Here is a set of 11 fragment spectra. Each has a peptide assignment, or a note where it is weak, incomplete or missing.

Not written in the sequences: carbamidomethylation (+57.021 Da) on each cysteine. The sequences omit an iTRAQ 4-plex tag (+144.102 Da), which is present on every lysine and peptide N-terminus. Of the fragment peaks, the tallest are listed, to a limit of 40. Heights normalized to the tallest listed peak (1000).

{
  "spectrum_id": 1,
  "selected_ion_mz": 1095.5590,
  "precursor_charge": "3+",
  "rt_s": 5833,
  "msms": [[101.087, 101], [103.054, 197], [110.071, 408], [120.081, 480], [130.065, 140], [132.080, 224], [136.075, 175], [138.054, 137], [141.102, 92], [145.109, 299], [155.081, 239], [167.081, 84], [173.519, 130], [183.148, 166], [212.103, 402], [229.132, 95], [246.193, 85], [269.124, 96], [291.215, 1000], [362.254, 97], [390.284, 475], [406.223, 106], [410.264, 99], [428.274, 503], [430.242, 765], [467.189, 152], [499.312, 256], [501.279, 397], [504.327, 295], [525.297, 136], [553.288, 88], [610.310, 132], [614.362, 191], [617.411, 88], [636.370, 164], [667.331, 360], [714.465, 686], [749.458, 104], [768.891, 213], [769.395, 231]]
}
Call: VADALTNAVAHVDDMPNALSALSDLHAHK
Certainty: 0.90
Close rivals: none
Theoretical neutral mass: 3283.6863 Da | Bond coverage: 9 of 28 | Measured neutral mass: 3283.655 Da | Order not shown by the fragments: V1-D3, T6-D14, M15-D24
Peak labels: immonium H at 110.07, cleaved tag at 145.11, y1+ at 291.22, y2-H2O+ at 410.26, y2+ at 428.27, b3+ at 430.24, int(HVDD) at 467.19, y3+ at 499.31, b4+ at 501.28, b5+ at 614.36, y4+ at 636.37, y5+ at 749.46, b14++ at 768.89, b14++ M+1 at 769.40

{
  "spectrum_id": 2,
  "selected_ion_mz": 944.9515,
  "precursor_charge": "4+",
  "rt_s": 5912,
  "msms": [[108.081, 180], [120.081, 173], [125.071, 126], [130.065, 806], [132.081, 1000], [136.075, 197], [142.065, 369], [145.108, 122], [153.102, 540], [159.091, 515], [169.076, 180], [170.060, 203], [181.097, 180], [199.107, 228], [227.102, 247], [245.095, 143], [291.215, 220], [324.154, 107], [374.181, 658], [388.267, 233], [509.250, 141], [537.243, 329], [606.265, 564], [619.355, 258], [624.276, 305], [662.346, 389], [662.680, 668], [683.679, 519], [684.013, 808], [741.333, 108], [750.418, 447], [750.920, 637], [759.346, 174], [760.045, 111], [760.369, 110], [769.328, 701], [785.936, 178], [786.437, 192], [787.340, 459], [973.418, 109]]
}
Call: NDYSYWLSTPEPMPM[Oxidation]SM[Oxidation]APITGENIRPFISR
Certainty: 0.30
Close rivals: NDYSYWLSTPEPM[Oxidation]PMSM[Oxidation]APITGENIRPFISR (prob. 0.30); NDYSYWLSTPEPM[Oxidation]PM[Oxidation]SMAPITGENIRPFISR (prob. 0.25)
The fragments leave the site open.
Measured neutral mass: 3775.777 Da
Peak labels (best match): immonium F at 120.08, immonium Y at 136.08, cleaved tag at 145.11, immonium W at 159.09, int(TP-H2O) at 181.10, int(TP) at 199.11, int(PE) at 227.10, int(PM[Oxidation]) at 245.10, int(PEP) at 324.15, b2+ at 374.18, a3+ at 509.25, b3+ at 537.24, b4-H2O+ at 606.27, y5+ at 619.36, b4+ at 624.28, y18+++ at 683.68, y18+++ M+1 at 684.01, y13++ at 750.42, y13++ M+1 at 750.92, a5+ at 759.35, b5-H2O+ at 769.33, y14++ at 785.94, y14++ M+1 at 786.44, b5+ at 787.34, b6+ at 973.42

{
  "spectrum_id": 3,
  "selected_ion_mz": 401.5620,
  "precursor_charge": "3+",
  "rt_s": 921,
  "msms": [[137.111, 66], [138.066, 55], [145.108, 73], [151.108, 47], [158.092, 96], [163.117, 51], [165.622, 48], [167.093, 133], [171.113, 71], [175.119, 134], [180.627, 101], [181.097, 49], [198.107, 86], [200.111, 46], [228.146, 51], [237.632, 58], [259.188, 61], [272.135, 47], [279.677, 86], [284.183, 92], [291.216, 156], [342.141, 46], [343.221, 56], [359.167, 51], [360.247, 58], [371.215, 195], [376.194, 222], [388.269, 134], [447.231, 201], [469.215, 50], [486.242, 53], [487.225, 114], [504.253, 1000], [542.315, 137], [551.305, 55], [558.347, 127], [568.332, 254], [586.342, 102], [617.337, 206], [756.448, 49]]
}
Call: RSPTLGASNR
Certainty: 0.99
Close rivals: none
Theoretical neutral mass: 1201.6649 Da | Bond coverage: 6 of 9 | Measured neutral mass: 1201.664 Da | Order not shown by the fragments: S2-T4, S8-N9
Peak labels: cleaved tag at 145.11, b1++ at 151.11, y1-NH3+ at 158.09, int(LG) at 171.11, y1+ at 175.12, y2-NH3+ at 272.14, y3-NH3+ at 359.17, a2+ at 360.25, b2-NH3+ at 371.22, y3+ at 376.19, y4+ at 447.23, y5-H2O+ at 486.24, y5-NH3+ at 487.23, y5+ at 504.25, a4+ at 558.35, b4-H2O+ at 568.33, b4+ at 586.34, y6+ at 617.34, b6+ at 756.45

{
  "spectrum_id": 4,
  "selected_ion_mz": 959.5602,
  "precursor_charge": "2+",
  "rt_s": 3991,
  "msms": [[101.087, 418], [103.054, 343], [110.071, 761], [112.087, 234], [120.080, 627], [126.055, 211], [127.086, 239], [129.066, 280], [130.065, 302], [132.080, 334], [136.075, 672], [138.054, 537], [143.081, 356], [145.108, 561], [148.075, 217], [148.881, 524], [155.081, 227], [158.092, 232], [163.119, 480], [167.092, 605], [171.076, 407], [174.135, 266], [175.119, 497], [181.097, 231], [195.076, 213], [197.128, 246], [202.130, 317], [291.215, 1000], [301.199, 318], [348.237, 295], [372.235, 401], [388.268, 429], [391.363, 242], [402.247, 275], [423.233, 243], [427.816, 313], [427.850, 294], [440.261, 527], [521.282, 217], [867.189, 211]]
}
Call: GVALHRPDVYLLPPAR
Certainty: 0.90
Close rivals: none
Theoretical neutral mass: 1917.1070 Da | Bond coverage: 5 of 15 | Measured neutral mass: 1917.106 Da | Order not shown by the fragments: L4-L12, P13-A15
Peak labels: immonium H at 110.07, immonium R-NH3 at 112.09, immonium Y at 136.08, cleaved tag at 145.11, y1-NH3+ at 158.09, a1+ at 174.14, y1+ at 175.12, b1+ at 202.13, b2+ at 301.20, b3+ at 372.24, y4-NH3+ at 423.23, y4+ at 440.26

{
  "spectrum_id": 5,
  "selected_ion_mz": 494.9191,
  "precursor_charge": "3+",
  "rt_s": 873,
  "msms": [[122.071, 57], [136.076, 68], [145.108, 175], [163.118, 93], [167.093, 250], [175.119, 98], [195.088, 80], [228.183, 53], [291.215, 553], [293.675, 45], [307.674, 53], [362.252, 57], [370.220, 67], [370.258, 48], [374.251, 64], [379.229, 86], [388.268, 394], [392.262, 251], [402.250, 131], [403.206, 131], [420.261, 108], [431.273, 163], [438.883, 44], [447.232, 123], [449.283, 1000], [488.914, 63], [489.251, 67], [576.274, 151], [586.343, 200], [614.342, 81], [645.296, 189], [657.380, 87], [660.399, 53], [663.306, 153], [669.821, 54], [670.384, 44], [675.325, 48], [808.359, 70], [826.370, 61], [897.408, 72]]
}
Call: SSQESYAHGTK
Certainty: 0.99
Close rivals: none
Theoretical neutral mass: 1481.7354 Da | Bond coverage: 8 of 10 | Measured neutral mass: 1481.735 Da | Order not shown by the fragments: S1-Q3
Peak labels: immonium Y at 136.08, cleaved tag at 145.11, int(HG-CO) at 167.09, int(HG) at 195.09, y1+ at 291.22, y4++ at 293.68, y2-H2O+ at 374.25, y2+ at 392.26, y3-H2O+ at 431.27, b3+ at 447.23, y3+ at 449.28, p-H2O+++ at 488.91, p-H2O+++ M+1 at 489.25, b4+ at 576.27, y4+ at 586.34, b5-H2O+ at 645.30, y5+ at 657.38, b5+ at 663.31, b6-H2O+ at 808.36, b6+ at 826.37, b7+ at 897.41

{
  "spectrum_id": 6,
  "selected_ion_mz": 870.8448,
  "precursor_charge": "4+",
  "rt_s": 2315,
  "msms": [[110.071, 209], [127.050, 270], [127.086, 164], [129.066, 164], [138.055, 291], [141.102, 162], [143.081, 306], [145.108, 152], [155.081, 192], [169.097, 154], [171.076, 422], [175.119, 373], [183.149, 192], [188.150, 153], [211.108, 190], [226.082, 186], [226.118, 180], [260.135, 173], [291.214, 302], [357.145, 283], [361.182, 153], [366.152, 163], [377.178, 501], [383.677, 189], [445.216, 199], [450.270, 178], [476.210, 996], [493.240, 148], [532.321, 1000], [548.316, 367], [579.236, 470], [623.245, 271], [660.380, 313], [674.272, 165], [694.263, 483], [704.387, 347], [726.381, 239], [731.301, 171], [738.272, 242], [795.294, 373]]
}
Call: DTDM[Oxidation]DGVGDQCDNCPLEHNPDQLDSDSDR
Certainty: 0.90
Close rivals: none
Theoretical neutral mass: 3479.3542 Da | Bond coverage: 10 of 28 | Measured neutral mass: 3479.350 Da | Order not shown by the fragments: V7-L23, S25-D26, S27-D28
Peak labels: immonium H at 110.07, cleaved tag at 145.11, y1+ at 175.12, b1+ at 260.14, b2+ at 361.18, y3+ at 377.18, b3+ at 476.21, y5+ at 579.24, b4+ at 623.25, b5-CH4SO+ at 674.27, y6+ at 694.26, b6-CH4SO+ at 731.30, b5+ at 738.27, b6+ at 795.29

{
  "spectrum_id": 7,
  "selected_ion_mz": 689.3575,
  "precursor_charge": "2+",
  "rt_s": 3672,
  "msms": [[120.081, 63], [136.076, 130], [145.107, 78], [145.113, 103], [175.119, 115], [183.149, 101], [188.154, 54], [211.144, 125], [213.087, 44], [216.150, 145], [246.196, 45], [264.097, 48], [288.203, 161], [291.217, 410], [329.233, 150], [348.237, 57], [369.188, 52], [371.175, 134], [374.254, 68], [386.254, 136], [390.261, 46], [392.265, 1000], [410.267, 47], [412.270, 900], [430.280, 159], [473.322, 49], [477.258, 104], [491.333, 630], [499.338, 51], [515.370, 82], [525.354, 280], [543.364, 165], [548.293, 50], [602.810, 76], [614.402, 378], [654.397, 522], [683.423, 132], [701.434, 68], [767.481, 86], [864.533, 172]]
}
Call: GFQALGDAADIR
Certainty: 0.65
Close rivals: none
Measured neutral mass: 1376.700 Da
Peak labels: immonium F at 120.08, y1+ at 175.12, y2+ at 288.20, b3+ at 477.26, b4+ at 548.29

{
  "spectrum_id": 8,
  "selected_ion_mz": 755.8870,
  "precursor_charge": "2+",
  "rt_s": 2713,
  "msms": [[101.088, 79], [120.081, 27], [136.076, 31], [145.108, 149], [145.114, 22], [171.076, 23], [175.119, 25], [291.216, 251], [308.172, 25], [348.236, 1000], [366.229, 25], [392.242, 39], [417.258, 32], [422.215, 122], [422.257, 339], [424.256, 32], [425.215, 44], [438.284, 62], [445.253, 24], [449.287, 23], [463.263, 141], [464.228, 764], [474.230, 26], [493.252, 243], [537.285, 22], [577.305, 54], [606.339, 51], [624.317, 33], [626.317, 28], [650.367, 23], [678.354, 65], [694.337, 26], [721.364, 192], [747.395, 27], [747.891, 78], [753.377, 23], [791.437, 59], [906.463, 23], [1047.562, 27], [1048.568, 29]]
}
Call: FGDPVVQSDMK
Certainty: 0.99
Close rivals: none
Theoretical neutral mass: 1509.7741 Da | Bond coverage: 5 of 10 | Measured neutral mass: 1509.759 Da | Order not shown by the fragments: F1-D3, P4-Q7
Peak labels: immonium F at 120.08, cleaved tag at 145.11, y1+ at 291.22, y2+ at 422.26, int(PVVQ) at 424.26, b3+ at 464.23, y3+ at 537.29, y4+ at 624.32, int(PVVQSD) at 626.32, y8+ at 1047.56, y8+ M+1 at 1048.57

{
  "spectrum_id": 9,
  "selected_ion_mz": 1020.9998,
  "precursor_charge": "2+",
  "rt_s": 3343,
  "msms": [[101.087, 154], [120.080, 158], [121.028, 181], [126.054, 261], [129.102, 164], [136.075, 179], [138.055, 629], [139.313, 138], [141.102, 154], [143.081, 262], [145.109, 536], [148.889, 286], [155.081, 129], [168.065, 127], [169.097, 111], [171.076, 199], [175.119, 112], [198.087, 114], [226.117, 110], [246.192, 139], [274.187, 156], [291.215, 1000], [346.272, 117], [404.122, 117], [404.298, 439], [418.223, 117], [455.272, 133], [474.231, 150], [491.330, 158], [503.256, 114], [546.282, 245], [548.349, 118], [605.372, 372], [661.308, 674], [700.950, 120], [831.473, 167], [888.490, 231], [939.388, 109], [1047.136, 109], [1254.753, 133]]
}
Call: LCQDYDTIGPEGGSLK
Certainty: 0.90
Close rivals: none
Theoretical neutral mass: 2040.0077 Da | Bond coverage: 10 of 15 | Measured neutral mass: 2039.985 Da | Order not shown by the fragments: L1-C2, Y5-I8, P10-E11
Peak labels: immonium Y at 136.08, cleaved tag at 145.11, int(GP) at 155.08, y1-NH3+ at 274.19, y1+ at 291.22, int(CQD) at 404.12, y2+ at 404.30, b2+ at 418.22, y3+ at 491.33, b3+ at 546.28, y4+ at 548.35, y5+ at 605.37, b4+ at 661.31, y7+ at 831.47, y8+ at 888.49

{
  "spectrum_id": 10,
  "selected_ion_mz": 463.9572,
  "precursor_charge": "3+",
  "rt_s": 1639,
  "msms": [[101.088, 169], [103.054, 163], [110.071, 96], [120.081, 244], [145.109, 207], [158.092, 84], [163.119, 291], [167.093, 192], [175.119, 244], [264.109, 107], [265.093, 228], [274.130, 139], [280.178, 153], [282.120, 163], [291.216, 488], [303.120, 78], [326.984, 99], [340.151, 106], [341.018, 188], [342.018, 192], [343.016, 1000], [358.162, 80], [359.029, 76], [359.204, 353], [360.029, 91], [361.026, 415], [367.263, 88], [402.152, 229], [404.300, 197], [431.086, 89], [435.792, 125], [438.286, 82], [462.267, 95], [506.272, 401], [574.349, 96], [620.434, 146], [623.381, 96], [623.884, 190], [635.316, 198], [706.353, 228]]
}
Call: VFEHIGKK
Certainty: 0.98
Close rivals: none
Theoretical neutral mass: 1388.8505 Da | Bond coverage: 4 of 7 | Measured neutral mass: 1388.850 Da | Order not shown by the fragments: V1-E3, G6-K7
Peak labels: immonium H at 110.07, immonium F at 120.08, cleaved tag at 145.11, y1+ at 291.22, y4++ at 367.26, y5++ at 435.79, y3+ at 620.43

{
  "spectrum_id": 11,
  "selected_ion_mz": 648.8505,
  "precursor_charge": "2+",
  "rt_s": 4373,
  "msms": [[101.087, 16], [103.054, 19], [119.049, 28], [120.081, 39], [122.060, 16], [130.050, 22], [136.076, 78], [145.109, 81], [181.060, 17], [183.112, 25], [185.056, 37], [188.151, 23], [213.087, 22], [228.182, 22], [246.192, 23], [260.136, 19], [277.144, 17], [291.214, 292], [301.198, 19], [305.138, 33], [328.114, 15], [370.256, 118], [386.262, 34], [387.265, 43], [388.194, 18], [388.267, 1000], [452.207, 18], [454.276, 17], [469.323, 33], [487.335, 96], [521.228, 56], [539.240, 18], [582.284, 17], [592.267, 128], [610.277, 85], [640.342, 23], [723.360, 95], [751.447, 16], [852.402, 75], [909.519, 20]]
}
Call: DQPFTILYR
Certainty: 0.45
Close rivals: none
Measured neutral mass: 1295.686 Da
Peak labels: immonium F at 120.08, immonium Y at 136.08, cleaved tag at 145.11, b1+ at 260.14, b2+ at 388.19, p-NH3++ at 640.34, y7+ at 909.52

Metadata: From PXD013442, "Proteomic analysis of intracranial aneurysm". Sample species: Homo sapiens. Recorded for this sample: material: brain vessel tissue; groups in itraq mix: control and three intracranial aneurysm subgroups (pooled). Digested with trypsin. Recorded with HCD fragmentation (instrument: LTQ Orbitrap).